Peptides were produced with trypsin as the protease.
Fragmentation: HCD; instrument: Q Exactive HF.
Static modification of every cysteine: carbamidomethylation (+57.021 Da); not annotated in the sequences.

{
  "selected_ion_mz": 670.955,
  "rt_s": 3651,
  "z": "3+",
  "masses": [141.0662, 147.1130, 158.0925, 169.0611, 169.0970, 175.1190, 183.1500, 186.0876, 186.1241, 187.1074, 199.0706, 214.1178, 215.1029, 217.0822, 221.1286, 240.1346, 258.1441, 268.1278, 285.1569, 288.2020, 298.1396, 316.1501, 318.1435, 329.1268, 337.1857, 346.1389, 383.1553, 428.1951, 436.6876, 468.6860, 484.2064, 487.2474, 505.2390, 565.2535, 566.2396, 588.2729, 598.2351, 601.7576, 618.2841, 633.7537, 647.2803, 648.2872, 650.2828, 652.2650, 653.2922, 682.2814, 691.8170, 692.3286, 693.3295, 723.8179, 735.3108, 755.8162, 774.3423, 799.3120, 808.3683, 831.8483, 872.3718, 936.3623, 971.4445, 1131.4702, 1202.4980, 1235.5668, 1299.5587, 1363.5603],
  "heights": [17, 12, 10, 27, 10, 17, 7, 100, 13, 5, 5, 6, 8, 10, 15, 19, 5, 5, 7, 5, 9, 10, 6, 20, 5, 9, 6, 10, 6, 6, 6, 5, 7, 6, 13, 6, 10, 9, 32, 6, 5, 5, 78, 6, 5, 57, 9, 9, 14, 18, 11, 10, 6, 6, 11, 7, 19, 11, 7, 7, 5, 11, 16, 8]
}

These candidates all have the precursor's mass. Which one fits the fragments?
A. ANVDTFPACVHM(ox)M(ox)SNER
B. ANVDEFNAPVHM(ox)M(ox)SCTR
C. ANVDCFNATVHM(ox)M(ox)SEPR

A, that is, ANVDTFPACVHM(ox)M(ox)SNER. The b and y ion matches total 14 for A, 3 for B and 4 for C.

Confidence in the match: 99%
Identified fragments: 158.0925 a2 | 169.0611 b2-NH3 | 175.1190 y1 | 186.0876 b2 | 268.1278 b3-NH3 | 285.1569 b3 | 298.1396 VDT-H2O internal | 316.1501 VDT internal | 329.1268 PAC internal | 383.1553 b4-NH3 | 428.1951 PACV internal | 436.6876 y7-CH4SO++ | 468.6860 y7++ | 484.2064 b5-NH3 | 505.2390 y4 | 565.2535 PACVH internal | 566.2396 y9-CH4SO++ | 588.2729 y5-CH4SO | 598.2351 y9++ | 601.7576 y10-CH4SO++ | 633.7537 y10++ | 648.2872 b6 | 650.2828 y11-CH4SO++ | 652.2650 y5 | 682.2814 y11++ | 723.8179 y12-CH4SO++ | 735.3108 y6-CH4SO | 755.8162 y12++ | 799.3120 y6 | 872.3718 y7-CH4SO | 936.3623 y7 | 1131.4702 y9-CH4SO | 1202.4980 y10-CH4SO | 1299.5587 y11-CH4SO | 1363.5603 y11